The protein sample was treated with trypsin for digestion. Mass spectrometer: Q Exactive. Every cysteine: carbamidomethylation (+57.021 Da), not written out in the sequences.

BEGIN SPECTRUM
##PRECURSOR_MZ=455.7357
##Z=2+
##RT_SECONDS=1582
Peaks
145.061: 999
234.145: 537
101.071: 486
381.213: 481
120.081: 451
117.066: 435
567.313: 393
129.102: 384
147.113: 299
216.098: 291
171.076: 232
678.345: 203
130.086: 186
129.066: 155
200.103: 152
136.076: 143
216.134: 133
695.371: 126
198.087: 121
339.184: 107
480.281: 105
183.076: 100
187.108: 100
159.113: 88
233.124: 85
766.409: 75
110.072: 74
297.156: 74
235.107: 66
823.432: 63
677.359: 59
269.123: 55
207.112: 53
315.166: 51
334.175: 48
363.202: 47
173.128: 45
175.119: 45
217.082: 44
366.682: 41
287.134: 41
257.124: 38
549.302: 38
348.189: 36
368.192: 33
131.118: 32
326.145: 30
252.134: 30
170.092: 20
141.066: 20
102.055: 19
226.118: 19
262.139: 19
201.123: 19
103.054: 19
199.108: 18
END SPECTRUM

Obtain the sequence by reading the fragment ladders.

A neutral mass of 909.457 Da follows from the precursor at m/z 455.7357 with charge 2+.

y ions: C-terminus first, starting mass water plus a proton (19.018):
y1 147.113: +128.095 = K
y2 234.145: +87.032 = S
y3 381.213: +147.068 = F
y4 480.281: +99.068 = V
y5 567.313: +87.032 = S
y6 695.371: +128.058 = Q
y7 766.409: +71.038 = A
y8 823.432: +57.023 = G
Difference between MH+ and the last y ion: 87.03 = S

b ladder, starting at 1.007 for a proton, read from the N-terminus:
b2 145.061: +144.054 = a mass that would fit G + S
b3 216.098: +71.037 = A

The match is the peptide SGAQSVFSK. Its calculated mass is 909.456 Da.

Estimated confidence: 0.99
Explained peaks:
101.07  imm(Q)
117.07  a2
120.08  imm(F)
129.07  GA internal
129.10  y1-18
130.09  y1-17
145.06  b2
147.11  y1
159.11  SV-28 internal
187.11  SV internal
198.09  b3-18
200.10  AQ internal
207.11  FS-28 internal
216.10  b3
216.13  y2-18
234.15  y2
235.11  FS internal
257.12  GAQ internal
269.12  AQS-18 internal
287.13  AQS internal
297.16  QSV-18 internal
315.17  QSV internal
326.15  b4-18
334.18  SVF internal
339.18  y6-18^2+
348.19  y6^2+
363.20  y3-18
381.21  y3
480.28  y4
549.30  y5-18
567.31  y5
677.36  y6-18
678.35  y6-17
695.37  y6
766.41  y7
823.43  y8